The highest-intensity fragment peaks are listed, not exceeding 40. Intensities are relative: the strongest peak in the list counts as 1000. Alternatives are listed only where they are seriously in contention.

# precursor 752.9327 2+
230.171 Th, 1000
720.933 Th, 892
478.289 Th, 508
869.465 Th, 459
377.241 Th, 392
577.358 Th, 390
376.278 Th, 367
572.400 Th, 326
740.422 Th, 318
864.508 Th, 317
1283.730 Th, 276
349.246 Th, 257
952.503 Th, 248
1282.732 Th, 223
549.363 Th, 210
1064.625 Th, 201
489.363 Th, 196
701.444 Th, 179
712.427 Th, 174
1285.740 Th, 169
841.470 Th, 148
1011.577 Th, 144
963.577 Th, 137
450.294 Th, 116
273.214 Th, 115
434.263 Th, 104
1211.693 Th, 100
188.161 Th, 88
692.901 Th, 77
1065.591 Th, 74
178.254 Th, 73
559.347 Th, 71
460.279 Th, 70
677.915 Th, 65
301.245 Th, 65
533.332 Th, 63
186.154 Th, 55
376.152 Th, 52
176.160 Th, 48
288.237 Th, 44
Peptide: [TMT6plex]-FTVYEM[Oxidation]IK[TMT6plex] (confident)
Modified residues: a TMT 6/10/11-plex tag on the N-terminus, oxidation on M6 and a TMT 6/10/11-plex tag on K8; Chemical formula: C65[13C]8H115N11[15N]2O18S; Theoretical neutral mass: 1503.8413 Da; Precursor error: +6.4 ppm; Cleavages seen: 7 of 7; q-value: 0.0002; Taxon: Desulfitobacterium hafniense
Fragment ions: 230.171 [tag ion], 720.933 [precursor-CH4SO^2+], 478.289 [b2], 869.465 [b5], 377.241 [b1], 577.358 [b3], 376.278 [y1], 572.400 [y3-CH4SO], 740.422 [b4], 864.508 [y5-CH4SO], 349.246 [a1], 952.503 [b6-CH4SO], 549.363 [a3], 1064.625 [y7-CH4SO], 489.363 [y2], 701.444 [y4-CH4SO], 712.427 [a4], 841.470 [a5], 963.577 [y6-CH4SO], 450.294 [a2], 1065.591 [b7-CH4SO], 559.347 [b3-H2O], 460.279 [b2-H2O]

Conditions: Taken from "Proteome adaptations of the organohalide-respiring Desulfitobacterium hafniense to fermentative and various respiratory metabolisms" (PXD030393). The sample originates from Desulfitobacterium hafniense DCB-2. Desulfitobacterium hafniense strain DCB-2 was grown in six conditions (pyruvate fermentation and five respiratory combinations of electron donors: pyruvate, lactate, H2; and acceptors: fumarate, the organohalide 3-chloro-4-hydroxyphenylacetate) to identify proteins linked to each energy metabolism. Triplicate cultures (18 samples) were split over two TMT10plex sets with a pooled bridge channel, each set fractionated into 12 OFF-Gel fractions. Sample conditions: strain: DCB-2; material: cells; extract: OFF-Gel peptide fraction; fraction: 07. Peptides were generated by digestion with trypsin. Acquisition: HCD on Orbitrap Fusion Lumos.